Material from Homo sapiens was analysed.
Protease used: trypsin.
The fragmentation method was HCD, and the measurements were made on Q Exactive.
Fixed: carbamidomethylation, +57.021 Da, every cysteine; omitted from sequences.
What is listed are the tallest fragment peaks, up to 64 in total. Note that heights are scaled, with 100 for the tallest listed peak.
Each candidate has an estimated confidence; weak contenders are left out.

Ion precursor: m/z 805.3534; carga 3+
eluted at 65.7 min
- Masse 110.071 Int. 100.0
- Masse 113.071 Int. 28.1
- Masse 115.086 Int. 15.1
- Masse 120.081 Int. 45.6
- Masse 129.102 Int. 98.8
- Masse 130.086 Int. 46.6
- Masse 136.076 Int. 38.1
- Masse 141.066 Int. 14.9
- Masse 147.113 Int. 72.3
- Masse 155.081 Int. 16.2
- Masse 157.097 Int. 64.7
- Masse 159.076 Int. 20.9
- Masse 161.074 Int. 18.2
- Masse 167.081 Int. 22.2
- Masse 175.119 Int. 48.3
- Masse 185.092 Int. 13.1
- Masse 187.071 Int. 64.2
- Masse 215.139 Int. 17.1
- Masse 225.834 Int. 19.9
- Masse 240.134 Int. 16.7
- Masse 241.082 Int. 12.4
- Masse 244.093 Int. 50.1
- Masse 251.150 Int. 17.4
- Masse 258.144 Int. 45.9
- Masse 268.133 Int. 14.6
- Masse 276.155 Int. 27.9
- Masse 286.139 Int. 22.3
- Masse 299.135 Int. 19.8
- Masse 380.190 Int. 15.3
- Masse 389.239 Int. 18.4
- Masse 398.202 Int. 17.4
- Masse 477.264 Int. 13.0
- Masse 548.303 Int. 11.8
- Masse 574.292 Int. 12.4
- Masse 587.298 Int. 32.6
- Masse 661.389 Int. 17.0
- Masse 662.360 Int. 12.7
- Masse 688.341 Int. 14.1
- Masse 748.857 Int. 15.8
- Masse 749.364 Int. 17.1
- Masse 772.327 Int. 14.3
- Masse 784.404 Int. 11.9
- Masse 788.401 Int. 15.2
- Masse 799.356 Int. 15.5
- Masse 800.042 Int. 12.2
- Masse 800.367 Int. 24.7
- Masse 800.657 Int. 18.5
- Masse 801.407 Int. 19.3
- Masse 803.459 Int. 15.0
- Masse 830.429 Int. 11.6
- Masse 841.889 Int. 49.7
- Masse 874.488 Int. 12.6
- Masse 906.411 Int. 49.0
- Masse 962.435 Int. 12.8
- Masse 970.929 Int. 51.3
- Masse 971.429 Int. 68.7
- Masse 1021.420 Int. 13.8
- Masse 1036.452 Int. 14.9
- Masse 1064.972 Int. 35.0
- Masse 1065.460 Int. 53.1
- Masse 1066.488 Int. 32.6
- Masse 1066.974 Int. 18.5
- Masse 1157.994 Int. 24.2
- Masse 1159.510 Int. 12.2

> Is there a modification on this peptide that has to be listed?
No modification to report.

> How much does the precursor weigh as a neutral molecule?
By the relation M = (m/z − 1.00728) × 3, M is 2413.038 Da.

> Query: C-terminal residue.
It is lysine (K).

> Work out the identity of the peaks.
y1 +K (147.11), y2 +E (276.16), y3 +L (389.24), y6 +MAA (662.36), y13^2 (748.86), y15^2 +GE (841.89), y17^2 +EE (970.93), y18^2 +M (1036.45), y19^2 +G (1064.97), y21^2 +GE (1157.99), y21^3 (772.33), b2 +VG (157.10), b3 +E (286.14), y1-NH3 (130.09), y7-H2O^2 (380.19), b3-H2O (268.13), a2 (129.10), a3 (258.14), p-H2O^3 (799.36), internal GE-CO (159.08), internal GE (187.07), internal GEG (244.09), imm. F (120.08), y13^2 iso1 (749.36), y17^2 iso1 (971.43)

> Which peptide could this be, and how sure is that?
VGEGMEEGEFSEAREDMAALEK
Est. probability: 99%